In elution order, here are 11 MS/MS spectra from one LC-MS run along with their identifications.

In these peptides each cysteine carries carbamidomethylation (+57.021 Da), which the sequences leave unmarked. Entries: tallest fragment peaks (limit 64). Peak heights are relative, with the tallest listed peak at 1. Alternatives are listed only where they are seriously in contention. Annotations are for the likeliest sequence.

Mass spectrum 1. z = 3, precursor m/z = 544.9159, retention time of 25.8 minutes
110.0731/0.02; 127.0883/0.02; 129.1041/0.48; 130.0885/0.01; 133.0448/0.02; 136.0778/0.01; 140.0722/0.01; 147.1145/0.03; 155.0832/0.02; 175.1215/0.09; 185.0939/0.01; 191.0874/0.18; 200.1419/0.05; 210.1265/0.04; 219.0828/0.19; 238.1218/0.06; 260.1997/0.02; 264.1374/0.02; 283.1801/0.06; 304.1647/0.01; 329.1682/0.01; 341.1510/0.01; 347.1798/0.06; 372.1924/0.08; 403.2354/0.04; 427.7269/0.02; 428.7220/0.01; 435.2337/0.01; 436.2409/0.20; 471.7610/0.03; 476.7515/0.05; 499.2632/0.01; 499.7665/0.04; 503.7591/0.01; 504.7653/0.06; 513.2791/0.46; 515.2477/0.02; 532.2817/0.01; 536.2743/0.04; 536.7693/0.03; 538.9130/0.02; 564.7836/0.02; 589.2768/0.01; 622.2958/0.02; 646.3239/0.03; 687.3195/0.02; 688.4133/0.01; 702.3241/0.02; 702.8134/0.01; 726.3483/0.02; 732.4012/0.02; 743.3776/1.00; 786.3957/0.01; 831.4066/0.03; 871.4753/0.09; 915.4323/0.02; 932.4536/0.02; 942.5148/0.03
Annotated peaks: y1 (147.1145), y2 (260.1997), y7 (732.4012), y8^2 (435.2337), y9^2 (515.2477), y10^2 (564.7836), y11^2 (622.2958), y12^2 (702.3241), y1-H2O (129.1041), y1-NH3 (130.0885), prec-H2O^3 (538.9130), H immonium (110.0731), C(cam) immonium (133.0448)
Possible sequences: {"QTCDVCHGTGQEIK": "strong"}

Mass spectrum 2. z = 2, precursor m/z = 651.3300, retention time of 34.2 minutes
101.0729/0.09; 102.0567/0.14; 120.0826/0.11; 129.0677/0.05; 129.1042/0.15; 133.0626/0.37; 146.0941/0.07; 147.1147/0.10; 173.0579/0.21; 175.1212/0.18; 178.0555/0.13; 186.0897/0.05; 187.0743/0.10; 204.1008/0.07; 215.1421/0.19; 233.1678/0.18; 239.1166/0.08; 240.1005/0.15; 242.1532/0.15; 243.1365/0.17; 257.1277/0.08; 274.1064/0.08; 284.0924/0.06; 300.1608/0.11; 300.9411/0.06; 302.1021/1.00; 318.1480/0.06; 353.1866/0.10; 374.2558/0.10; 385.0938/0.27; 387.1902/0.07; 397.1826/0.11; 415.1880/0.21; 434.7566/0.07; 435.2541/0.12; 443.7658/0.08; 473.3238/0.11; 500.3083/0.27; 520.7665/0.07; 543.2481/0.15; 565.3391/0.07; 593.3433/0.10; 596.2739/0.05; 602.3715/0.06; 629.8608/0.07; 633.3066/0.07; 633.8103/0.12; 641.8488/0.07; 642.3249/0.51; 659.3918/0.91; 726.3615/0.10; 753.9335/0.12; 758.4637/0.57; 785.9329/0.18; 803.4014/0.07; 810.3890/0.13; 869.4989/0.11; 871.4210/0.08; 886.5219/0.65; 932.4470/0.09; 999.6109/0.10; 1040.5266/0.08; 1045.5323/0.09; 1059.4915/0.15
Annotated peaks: y1 (133.0626), y2 (204.1008), y4 (318.1480), y8 (803.4014), y9 (932.4470), y10 (1045.5323), b2 (257.1277), y2-H2O (186.0897), y2-NH3 (187.0743), y6-NH3 (543.2481), b2-H2O (239.1166), b2-NH3 (240.1005), b3-NH3 (353.1866), b5-H2O (596.2739), a1 (101.0729), prec-H2O^2 (642.3249), E immonium (102.0567)
Possible sequences: {"QQLEDKLEGGAN": "strong"}

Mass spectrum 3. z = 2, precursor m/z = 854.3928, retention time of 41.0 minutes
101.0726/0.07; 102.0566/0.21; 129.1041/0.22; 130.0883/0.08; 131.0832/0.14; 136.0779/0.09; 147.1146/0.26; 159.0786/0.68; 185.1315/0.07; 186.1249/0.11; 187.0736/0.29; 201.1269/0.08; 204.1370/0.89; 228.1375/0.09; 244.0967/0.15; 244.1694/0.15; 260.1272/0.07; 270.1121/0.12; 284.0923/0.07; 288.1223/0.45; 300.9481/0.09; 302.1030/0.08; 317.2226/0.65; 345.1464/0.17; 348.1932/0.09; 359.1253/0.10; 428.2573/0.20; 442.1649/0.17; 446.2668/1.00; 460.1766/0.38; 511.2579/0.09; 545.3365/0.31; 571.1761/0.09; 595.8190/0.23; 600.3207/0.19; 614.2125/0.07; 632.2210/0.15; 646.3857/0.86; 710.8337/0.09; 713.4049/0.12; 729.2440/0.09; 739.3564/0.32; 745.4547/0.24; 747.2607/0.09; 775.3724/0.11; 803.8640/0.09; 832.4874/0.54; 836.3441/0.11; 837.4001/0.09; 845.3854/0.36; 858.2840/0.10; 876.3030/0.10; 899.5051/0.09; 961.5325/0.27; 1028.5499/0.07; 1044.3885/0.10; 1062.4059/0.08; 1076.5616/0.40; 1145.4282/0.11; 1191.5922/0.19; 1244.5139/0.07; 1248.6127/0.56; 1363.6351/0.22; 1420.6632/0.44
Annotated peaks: y1 (147.1146), y2 (204.1370), y3 (317.2226), y4 (446.2668), y5 (545.3365), y6 (646.3857), y7 (745.4547), y8 (832.4874), y9 (961.5325), y10 (1076.5616), y11 (1191.5922), y12 (1248.6127), y13 (1363.6351), y14 (1420.6632), y14^2 (710.8337), y16^2 (803.8640), b2 (159.0786), b3 (288.1223), b4 (345.1464), b5 (460.1766), b7 (632.2210), b9 (876.3030), b11 (1062.4059), y1-H2O (129.1041), y1-NH3 (130.0883), y2-H2O (186.1249), y4-H2O (428.2573), b3-H2O (270.1121), b5-H2O (442.1649), b7-H2O (614.2125), b8-H2O (729.2440), b9-H2O (858.2840), b11-H2O (1044.3885), b12-H2O (1145.4282), b13-H2O (1244.5139), a2 (131.0832), a3 (260.1272), prec-H2O^2 (845.3854), int(GE) (187.0736), int(VT) (201.1269), int(GEG) (244.0967), int(EGD-H2O) (284.0923), int(EGD) (302.1030), int(GEGD) (359.1253), E immonium (102.0566)
Possible sequences: {"TGEGDGDDESVTVELGK": "very strong"}

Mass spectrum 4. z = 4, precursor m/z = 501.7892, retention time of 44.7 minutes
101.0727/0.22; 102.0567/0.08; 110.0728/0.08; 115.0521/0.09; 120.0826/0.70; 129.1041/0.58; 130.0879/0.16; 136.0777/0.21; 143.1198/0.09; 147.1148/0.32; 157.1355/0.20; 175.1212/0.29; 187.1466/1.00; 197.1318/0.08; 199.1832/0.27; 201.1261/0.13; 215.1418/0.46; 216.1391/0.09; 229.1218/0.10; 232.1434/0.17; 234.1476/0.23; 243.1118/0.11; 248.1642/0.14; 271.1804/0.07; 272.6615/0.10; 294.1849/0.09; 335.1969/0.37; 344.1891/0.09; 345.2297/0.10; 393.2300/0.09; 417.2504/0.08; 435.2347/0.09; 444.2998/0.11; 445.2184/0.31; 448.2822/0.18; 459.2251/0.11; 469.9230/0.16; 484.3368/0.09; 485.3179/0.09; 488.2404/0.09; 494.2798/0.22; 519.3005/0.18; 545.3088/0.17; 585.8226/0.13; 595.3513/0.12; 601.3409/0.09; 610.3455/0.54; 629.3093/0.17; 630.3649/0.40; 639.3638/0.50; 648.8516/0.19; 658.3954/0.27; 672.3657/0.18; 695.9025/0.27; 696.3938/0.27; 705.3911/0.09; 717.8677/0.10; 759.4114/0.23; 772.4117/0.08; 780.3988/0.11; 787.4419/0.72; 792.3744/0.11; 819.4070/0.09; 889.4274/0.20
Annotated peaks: y1 (147.1148), y2 (234.1476), y3 (335.1969), y4 (448.2822), y5 (595.3513), y10^2 (610.3455), b6 (672.3657), b7^2 (393.2300), b11^2 (648.8516), b12^2 (705.3911), y1-H2O (129.1041), y1-NH3 (130.0879), y2-H2O (216.1391), y10-H2O^2 (601.3409), b12-H2O^2 (696.3938), a2 (157.1355), int(KETE) (488.2404), int(PREELF) (772.4117), E immonium (102.0567), F immonium (120.0826)
Possible sequences: {"AIKETEIPREELFITSK": "very strong"}

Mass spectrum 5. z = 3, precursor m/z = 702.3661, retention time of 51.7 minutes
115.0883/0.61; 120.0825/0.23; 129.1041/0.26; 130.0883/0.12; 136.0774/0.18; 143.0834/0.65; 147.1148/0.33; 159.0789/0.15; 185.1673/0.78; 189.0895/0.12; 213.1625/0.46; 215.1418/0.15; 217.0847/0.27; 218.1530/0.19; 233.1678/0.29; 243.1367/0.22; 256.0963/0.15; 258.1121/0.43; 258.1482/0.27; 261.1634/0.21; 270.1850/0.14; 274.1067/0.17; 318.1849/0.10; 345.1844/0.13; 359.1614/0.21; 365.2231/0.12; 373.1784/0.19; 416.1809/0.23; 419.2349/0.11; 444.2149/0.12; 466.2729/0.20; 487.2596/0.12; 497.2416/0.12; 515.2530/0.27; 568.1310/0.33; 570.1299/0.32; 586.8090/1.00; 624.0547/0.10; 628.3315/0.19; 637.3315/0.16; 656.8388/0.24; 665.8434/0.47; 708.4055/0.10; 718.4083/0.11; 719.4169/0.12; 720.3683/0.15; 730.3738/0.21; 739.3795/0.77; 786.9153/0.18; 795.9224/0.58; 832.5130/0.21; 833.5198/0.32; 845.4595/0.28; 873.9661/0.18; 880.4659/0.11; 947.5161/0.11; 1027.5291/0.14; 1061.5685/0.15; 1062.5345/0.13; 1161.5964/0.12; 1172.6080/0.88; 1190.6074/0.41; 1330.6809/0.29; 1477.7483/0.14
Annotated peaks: y1 (147.1148), y2 (218.1530), y3 (365.2231), y4 (466.2729), y6 (708.4055), y7 (845.4595), y10 (1172.6080), y10^2 (586.8090), y11^2 (637.3315), y12 (1330.6809), y12^2 (665.8434), y13 (1477.7483), y13^2 (739.3795), y14^2 (795.9224), y16^2 (873.9661), b2 (143.0834), b3 (258.1121), b4 (359.1614), b5 (416.1809), b6 (515.2530), y1-H2O (129.1041), y1-NH3 (130.0883), y12-H2O^2 (656.8388), y13-H2O^2 (730.3738), y14-H2O^2 (786.9153), b6-H2O (497.2416), a2 (115.0883), a6 (487.2596), int(TG) (159.0789), int(VL-CO) (185.1673), int(DT-CO) (189.0895), int(VL) (213.1625), int(IT) (215.1418), int(DT) (217.0847), int(LF-CO) (233.1678), int(EI) (243.1367), int(DTG-H2O) (256.0963), int(TGV) (258.1482), int(LF) (261.1634), int(GVL) (270.1850), int(DTG) (274.1067), int(LFG) (318.1849), int(DTGV) (373.1784), int(LFGT) (419.2349), F immonium (120.0825)
Possible sequences: {"AADTGVLFGTPTEHEITFAK": "very strong"}

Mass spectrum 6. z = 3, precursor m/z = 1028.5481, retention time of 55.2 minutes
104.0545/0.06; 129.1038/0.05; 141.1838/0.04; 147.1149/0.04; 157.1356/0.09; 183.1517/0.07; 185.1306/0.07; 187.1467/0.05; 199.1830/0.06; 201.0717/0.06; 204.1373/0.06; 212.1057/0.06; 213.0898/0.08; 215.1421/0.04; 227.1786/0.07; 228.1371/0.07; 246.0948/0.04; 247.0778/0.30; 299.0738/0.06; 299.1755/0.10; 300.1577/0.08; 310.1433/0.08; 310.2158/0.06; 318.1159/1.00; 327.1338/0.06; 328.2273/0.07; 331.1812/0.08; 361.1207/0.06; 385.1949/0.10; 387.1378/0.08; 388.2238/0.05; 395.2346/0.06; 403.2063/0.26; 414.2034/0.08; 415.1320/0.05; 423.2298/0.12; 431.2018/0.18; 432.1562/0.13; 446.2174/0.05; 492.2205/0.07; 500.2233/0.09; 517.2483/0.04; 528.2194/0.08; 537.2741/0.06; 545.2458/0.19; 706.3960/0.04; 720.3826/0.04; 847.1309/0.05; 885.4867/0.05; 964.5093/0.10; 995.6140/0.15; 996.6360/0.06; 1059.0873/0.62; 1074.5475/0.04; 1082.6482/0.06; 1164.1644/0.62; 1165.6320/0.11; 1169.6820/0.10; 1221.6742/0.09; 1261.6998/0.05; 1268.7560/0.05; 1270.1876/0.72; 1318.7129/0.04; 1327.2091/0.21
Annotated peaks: y1 (147.1149), y9 (995.6140), y10 (1082.6482), y11 (1169.6820), y12 (1268.7560), y19^2 (1059.0873), y21^2 (1164.1644), y22^2 (1221.6742), y23^2 (1270.1876), y24^2 (1327.2091), b2 (247.0778), b3 (318.1159), b4 (431.2018), b5 (545.2458), y1-H2O (129.1038), y24-NH3^2 (1318.7129), b5-NH3 (528.2194), a4 (403.2063), a5 (517.2483), int(AI-CO) (157.1356), int(AI) (185.1306), int(NP) (212.1057), int(PD) (213.0898), int(IN) (228.1371), int(AIN) (299.1755), int(DAI) (300.1577), int(PDP) (310.1433), int(NPD) (327.1338), int(DAIN) (414.2034), int(PDPI) (423.2298), int(PQAYFL) (720.3826), M immonium (104.0545)
Possible sequences: {"MDAINPDPIPQAYFLEVSSPGAERPLKK": "strong"}

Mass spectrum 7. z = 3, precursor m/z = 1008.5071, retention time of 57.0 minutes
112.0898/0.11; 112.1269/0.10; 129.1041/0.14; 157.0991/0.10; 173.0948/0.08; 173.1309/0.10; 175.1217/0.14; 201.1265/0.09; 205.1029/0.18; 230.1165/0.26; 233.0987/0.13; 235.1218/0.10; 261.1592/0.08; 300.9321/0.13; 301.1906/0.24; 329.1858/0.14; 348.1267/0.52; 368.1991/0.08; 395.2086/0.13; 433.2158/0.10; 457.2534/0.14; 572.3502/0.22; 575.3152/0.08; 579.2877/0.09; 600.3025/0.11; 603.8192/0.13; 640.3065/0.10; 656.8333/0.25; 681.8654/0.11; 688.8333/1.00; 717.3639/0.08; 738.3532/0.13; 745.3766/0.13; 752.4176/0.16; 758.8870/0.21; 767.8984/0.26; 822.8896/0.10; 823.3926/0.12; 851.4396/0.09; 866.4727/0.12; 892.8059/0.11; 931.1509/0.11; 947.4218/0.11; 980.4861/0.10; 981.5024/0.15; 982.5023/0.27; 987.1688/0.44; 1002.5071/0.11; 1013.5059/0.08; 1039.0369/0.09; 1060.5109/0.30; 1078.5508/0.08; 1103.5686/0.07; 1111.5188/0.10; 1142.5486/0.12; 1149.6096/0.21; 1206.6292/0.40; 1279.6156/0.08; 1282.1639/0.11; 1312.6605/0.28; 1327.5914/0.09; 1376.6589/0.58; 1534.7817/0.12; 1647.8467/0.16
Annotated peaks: y1 (175.1217), y3 (395.2086), y6 (752.4176), y8 (1013.5059), y9 (1142.5486), y10 (1279.6156), y10^2 (640.3065), y11 (1376.6589), y11^2 (688.8333), y12^2 (745.3766), y16^2 (982.5023), y17^2 (1039.0369), y18^2 (1103.5686), y22^2 (1282.1639), b2 (233.0987), b3 (348.1267), b9 (947.4218), b10 (1060.5109), b11^2 (579.2877), b13^2 (717.3639), b15 (1647.8467), y6-NH3^2 (368.1991), y9-CH4SO (1078.5508), y11-CH4SO (1312.6605), y11-CH4SO^2 (656.8333), b14-H2O^2 (758.8870), a2 (205.1029), prec-CH4SO^3 (987.1688), prec-H2O^3 (1002.5071), int(PH) (235.1218), R-NH3 immonium (112.0898)
Possible sequences: {"TMDIGGDKELPYLTLPHEM[Oxidation]NPFLGYR": "very strong"}

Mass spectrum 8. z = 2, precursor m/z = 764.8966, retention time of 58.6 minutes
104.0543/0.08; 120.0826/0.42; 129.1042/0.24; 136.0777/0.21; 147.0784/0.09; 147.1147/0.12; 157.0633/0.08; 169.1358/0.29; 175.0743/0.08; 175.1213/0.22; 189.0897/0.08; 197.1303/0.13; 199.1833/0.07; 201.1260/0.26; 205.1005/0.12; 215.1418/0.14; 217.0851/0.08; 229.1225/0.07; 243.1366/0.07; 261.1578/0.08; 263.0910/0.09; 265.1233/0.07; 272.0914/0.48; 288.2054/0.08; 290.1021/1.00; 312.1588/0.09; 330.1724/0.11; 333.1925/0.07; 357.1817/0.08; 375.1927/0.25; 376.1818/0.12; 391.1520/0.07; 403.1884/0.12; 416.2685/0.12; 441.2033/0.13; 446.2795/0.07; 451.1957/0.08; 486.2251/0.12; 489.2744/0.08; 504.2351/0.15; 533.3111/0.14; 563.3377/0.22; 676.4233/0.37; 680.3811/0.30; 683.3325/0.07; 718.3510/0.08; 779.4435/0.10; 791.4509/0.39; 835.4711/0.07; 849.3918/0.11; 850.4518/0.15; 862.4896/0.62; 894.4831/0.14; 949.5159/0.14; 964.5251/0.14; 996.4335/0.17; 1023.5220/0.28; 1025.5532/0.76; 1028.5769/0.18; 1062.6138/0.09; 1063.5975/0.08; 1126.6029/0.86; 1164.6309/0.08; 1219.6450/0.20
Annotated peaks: y1 (175.1213), y2 (288.2054), y3 (416.2685), y4 (563.3377), y5 (676.4233), y6 (791.4509), y7 (862.4896), y8 (1025.5532), y9 (1126.6029), b2 (175.0743), b3 (290.1021), b4 (403.1884), b5 (504.2351), b2-H2O (157.0633), b3-H2O (272.0914), b5-H2O (486.2251), a2 (147.0784), a4 (375.1927), int(IT-H2O) (197.1303), int(DI-CO) (201.1260), int(IT) (215.1418), int(DI) (229.1225), int(TY) (265.1233), int(DIT-H2O) (312.1588), int(DIT) (330.1724), F immonium (120.0826), Y immonium (136.0777)
Possible sequences: {"SSDITYADIFQLR": "very strong"}

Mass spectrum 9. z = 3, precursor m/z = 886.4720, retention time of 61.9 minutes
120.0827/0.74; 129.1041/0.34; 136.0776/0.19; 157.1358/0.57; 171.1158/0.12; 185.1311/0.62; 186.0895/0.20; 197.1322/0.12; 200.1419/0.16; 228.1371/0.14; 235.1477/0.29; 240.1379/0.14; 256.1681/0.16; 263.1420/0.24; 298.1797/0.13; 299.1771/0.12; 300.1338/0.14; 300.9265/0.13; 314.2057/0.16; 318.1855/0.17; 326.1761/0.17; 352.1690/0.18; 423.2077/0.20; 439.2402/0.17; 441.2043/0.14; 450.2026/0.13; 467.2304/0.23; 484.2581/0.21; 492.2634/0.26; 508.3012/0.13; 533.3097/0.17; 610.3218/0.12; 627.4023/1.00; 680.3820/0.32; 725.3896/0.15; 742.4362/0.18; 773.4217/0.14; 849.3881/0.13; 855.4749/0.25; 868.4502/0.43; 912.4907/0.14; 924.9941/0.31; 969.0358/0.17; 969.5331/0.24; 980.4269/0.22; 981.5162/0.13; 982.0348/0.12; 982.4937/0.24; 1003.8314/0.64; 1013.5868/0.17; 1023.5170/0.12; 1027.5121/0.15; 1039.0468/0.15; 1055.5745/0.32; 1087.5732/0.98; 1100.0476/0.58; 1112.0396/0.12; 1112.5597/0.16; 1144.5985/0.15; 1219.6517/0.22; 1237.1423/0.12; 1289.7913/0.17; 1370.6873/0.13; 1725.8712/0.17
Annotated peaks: y5 (627.4023), y5^2 (314.2057), y6 (742.4362), y9 (1013.5868), y15^2 (868.4502), y16^2 (924.9941), y18^2 (1039.0468), y19^2 (1087.5732), y20^2 (1144.5985), y22^2 (1237.1423), b2 (185.1311), b3 (256.1681), b5 (484.2581), y1-H2O (129.1041), y19-CH4SO^2 (1055.5745), b5-NH3 (467.2304), a2 (157.1358), int(AN) (186.0895), int(LN-CO) (200.1419), int(LN) (228.1371), int(LAN) (299.1771), int(ANN) (300.1338), int(PDI) (326.1761), F immonium (120.0827)
Possible sequences: {"ALANNPDILLM[Oxidation]DEAFSALDPLNRK": "strong"}

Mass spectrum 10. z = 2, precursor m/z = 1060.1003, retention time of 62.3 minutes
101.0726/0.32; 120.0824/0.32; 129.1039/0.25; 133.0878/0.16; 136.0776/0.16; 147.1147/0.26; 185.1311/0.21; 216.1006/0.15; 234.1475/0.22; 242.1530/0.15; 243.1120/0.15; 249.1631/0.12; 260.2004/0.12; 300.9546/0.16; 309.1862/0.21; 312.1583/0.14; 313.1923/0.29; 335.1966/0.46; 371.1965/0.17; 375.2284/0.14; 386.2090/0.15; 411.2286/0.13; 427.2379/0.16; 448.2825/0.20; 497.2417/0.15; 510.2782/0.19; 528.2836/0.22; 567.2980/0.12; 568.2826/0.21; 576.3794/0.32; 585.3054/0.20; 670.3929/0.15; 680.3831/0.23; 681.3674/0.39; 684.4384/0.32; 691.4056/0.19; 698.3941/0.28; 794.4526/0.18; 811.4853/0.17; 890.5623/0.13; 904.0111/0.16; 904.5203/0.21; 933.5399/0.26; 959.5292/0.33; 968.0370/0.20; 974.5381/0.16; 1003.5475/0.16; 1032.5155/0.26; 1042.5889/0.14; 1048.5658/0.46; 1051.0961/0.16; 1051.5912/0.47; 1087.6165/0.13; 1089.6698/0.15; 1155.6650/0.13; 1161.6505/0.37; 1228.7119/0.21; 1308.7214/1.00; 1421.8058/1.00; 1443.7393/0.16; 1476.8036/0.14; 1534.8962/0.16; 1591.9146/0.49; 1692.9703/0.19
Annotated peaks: y1 (147.1147), y2 (234.1475), y3 (335.1966), y4 (448.2825), y5 (576.3794), y6 (691.4056), y8 (933.5399), y9 (1048.5658), y10 (1161.6505), y11 (1308.7214), y12 (1421.8058), y13 (1534.8962), y14 (1591.9146), y15 (1692.9703), y16^2 (904.0111), y17^2 (968.0370), y18^2 (1003.5475), b2 (185.1311), b3 (313.1923), b4 (427.2379), b5 (528.2836), b6 (585.3054), b7 (698.3941), b8 (811.4853), y1-H2O (129.1039), y17-NH3^2 (959.5292), b5-H2O (510.2782), b6-H2O (567.2980), b6-NH3 (568.2826), b7-H2O (680.3831), b7-NH3 (681.3674), b8-NH3 (794.4526), a7 (670.3929), prec-H2O^2 (1051.0961), prec-NH3^2 (1051.5912), int(NT) (216.1006), int(QN) (243.1120), int(NTGI) (386.2090), Q immonium (101.0726), F immonium (120.0824), y16^2 M+1 (904.5203)
Possible sequences: {"LAQNTGIIFIDEIDKITSK": "very strong"}

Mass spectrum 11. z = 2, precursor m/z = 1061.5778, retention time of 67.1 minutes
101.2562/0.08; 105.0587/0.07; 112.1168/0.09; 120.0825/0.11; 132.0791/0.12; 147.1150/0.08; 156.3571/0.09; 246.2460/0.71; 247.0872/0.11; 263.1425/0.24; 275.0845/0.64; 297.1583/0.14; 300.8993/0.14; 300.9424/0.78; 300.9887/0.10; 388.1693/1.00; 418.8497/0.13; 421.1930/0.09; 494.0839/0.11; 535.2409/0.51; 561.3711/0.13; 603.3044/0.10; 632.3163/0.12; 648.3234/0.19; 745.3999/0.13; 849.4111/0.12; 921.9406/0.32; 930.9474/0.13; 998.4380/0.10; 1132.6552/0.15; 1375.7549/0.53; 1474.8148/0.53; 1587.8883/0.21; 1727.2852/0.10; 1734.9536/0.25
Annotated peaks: y1 (147.1150), y5 (561.3711), y10 (1132.6552), y12 (1375.7549), y13 (1474.8148), y14 (1587.8883), y15 (1734.9536), b2 (275.0845), b3 (388.1693), b4 (535.2409), b5 (648.3234), a2 (247.0872), int(CLF) (421.1930), F immonium (120.0825)
Possible sequences: {"NCLFIVDQEDTLLTSIIK": "strong"}

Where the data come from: Conditions of this sample: material: bacterial cells; medium: meat simulation medium; time: exponential growth phase. Protein digestion was performed with trypsin. The peptide ions were fragmented by HCD; the mass spectrometer was Q Exactive HF-X.